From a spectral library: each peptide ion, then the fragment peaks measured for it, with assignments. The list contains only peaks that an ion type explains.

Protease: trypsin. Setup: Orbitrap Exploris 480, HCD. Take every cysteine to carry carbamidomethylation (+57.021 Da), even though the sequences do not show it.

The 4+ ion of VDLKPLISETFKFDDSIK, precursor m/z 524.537
102.054 | 0.045 immonium E
120.081 | 0.607 immonium F
129.102 | 1.000 y1-H2O
130.086 | 0.101 y1-NH3
147.112 | 0.247 y1
187.108 | 0.101 a2
215.102 | 0.092 b2
260.196 | 0.043 y2
462.258 | 0.064 y4
500.254 | 0.052 y8++
658.822 | 0.105 y11++
666.415 | 0.144 b6
724.355 | 0.107 y6
820.431 | 0.258 y14++
852.450 | 0.085 y7
1316.622 | 0.073 y11
How sure: 99%

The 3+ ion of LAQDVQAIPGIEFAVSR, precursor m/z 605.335
101.071 | 0.130 immonium Q
102.055 | 0.071 immonium E
120.081 | 0.292 immonium F
143.118 | 0.079 internal GI-CO
155.082 | 0.146 internal PG
157.134 | 0.083 a2
171.113 | 0.116 internal GI
175.119 | 0.096 y1
185.128 | 0.059 b2
200.103 | 0.067 internal AQ
244.093 | 0.050 internal QD
268.166 | 0.083 internal IPG
313.187 | 0.096 b3
343.162 | 0.072 internal QDV
361.220 | 0.057 y3
397.209 | 0.061 internal PGIE
414.199 | 0.091 internal AQDV
428.212 | 0.057 b4
432.257 | 0.116 y4
488.267 | 0.288 y9++
527.284 | 0.172 b5
579.327 | 0.180 y5
708.368 | 0.287 y6
726.379 | 0.341 b7
821.453 | 0.069 y7
878.475 | 0.192 y8
975.527 | 1.000 y9
How sure: 99%

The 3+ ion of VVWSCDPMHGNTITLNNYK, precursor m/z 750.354
110.072 | 0.074 immonium H
129.102 | 0.082 y1-H2O
136.076 | 0.095 immonium Y
147.113 | 0.076 y1
159.092 | 0.785 immonium W
171.149 | 1.000 a2
199.144 | 0.375 b2
246.123 | 0.043 internal WS-CO
274.119 | 0.084 internal WS
310.176 | 0.071 y2
385.221 | 0.049 b3
424.219 | 0.073 y3
538.263 | 0.122 y4
549.174 | 0.070 internal WSCD
637.826 | 0.078 y11++
651.349 | 0.077 y5
743.371 | 0.042 y13-NH3++
752.386 | 0.461 y6
809.388 | 0.089 y14++
865.483 | 0.062 y7
889.406 | 0.180 y15++
924.410 | 0.058 y16-NH3++
932.920 | 0.478 y16++
966.533 | 0.049 y8
1016.964 | 0.063 y17-H2O++
1025.962 | 0.576 y17++
1137.590 | 0.203 y10
1274.649 | 0.076 y11
1502.749 | 0.071 y13
How sure: 99%

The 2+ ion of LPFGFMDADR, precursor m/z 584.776
104.053 | 0.222 immonium M
120.081 | 0.536 immonium F
175.119 | 0.314 y1
183.149 | 1.000 a2
211.144 | 0.851 b2
302.149 | 0.097 internal PFG
361.183 | 0.147 y3
476.209 | 0.170 y4
528.233 | 0.486 y9++
607.248 | 0.226 y5
754.313 | 0.166 y6
811.339 | 0.900 y7
958.407 | 0.939 y8
1055.454 | 0.231 y9
How sure: 99%